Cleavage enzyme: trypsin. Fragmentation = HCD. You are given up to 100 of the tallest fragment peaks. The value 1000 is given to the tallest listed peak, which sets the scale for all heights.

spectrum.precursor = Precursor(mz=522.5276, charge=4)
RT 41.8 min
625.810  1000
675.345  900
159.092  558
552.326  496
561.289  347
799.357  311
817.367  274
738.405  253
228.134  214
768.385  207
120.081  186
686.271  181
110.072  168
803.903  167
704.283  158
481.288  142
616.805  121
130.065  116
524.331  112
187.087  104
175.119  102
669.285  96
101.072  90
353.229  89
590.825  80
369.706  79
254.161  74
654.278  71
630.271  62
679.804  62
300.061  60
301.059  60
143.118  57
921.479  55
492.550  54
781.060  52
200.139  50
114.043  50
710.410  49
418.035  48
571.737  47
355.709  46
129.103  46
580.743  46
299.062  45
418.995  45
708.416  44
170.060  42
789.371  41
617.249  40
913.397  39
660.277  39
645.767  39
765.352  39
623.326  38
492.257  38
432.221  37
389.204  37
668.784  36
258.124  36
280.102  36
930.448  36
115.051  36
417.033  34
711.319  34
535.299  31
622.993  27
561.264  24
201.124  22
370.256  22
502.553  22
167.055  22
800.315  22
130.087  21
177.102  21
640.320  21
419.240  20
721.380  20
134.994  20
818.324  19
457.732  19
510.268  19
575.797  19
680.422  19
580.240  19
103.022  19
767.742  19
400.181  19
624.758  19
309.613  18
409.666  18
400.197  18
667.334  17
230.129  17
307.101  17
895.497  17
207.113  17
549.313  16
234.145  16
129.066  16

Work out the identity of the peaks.
| m/z | ion |
|---|---|
| 101.07 | imm(Q) |
| 120.08 | imm(F) |
| 159.09 | imm(W) |
| 175.12 | y1 |
| 200.14 | internal VQ-CO |
| 201.12 | internal SL |
| 228.13 | internal VQ |
| 230.13 | internal AW-CO |
| 254.16 | b2 |
| 258.12 | internal AW |
| 353.23 | b3 |
| 369.71 | b6 2+ |
| 419.24 | b7 2+ |
| 432.22 | y3 |
| 481.29 | b4 |
| 524.33 | a5 |
| 535.30 | b5-NH3 |
| 552.33 | b5 |
| 561.26 | y4 |
| 561.29 | y9 2+ |
| 616.81 | y10-H2O 2+ |
| 625.81 | y10 2+ |
| 675.35 | y11 2+ |
| 710.41 | a6 |
| 721.38 | b6-NH3 |
| 738.41 | b6 |
| 765.35 | y6 |
| 768.39 | y12 2+ |
| 803.90 | y13 2+ |

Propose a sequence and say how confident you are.
RPVQAWVESLRGFEQER (near certain, 99%)

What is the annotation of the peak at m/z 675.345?
m/z 675.345 is labelled y11 2+, which refers to the last 11 residues (VESLRGFEQER), charge 2+.

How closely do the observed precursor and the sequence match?
The deviation from the calculated m/z of 522.5250 is +5.0 ppm.

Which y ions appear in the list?
y1, y3, y4, y6, y9, y10, y11, y12 and y13.